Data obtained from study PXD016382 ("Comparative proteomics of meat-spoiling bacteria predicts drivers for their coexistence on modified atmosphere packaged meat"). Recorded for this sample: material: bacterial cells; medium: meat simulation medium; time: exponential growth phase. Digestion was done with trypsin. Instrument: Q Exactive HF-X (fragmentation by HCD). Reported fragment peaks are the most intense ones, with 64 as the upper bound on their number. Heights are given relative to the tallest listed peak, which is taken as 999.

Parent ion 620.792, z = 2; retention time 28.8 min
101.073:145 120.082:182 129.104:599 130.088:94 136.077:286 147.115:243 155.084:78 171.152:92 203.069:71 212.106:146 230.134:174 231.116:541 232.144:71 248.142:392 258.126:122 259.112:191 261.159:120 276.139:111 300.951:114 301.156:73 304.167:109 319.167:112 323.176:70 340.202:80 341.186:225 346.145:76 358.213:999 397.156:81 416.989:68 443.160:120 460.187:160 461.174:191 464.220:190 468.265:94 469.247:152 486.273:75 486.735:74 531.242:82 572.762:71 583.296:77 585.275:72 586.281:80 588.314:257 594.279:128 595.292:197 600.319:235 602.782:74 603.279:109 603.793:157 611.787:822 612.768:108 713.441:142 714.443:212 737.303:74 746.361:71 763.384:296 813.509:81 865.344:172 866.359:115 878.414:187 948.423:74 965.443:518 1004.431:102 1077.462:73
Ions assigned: {"147.115": "y1", "261.159": "y2", "358.213": "y3", "486.273": "y4", "600.319": "y5", "763.384": "y6", "878.414": "y7", "965.443": "y8", "276.139": "b2", "129.104": "y1-H2O", "130.088": "y1-NH3", "340.202": "y3-H2O", "341.186": "y3-NH3", "468.265": "y4-H2O", "469.247": "y4-NH3", "583.296": "y5-NH3", "746.361": "y6-NH3", "948.423": "y8-NH3", "258.126": "b2-H2O", "259.112": "b2-NH3", "346.145": "b3-NH3", "460.187": "b4-H2O", "461.174": "b4-NH3", "737.303": "b6-H2O", "101.073": "a1", "248.142": "a2", "611.787": "precursor-H2O^2", "203.069": "int SD", "212.106": "int PN", "120.082": "imm F", "136.077": "imm Y"}
Peptide call: QFSDYNQPNK
Match confidence: 99%
Modified residues: none; Chemical formula: C54H77N15O19; Observed mass: 1239.569 Da; Residues whose order the peaks leave open: Q1-F2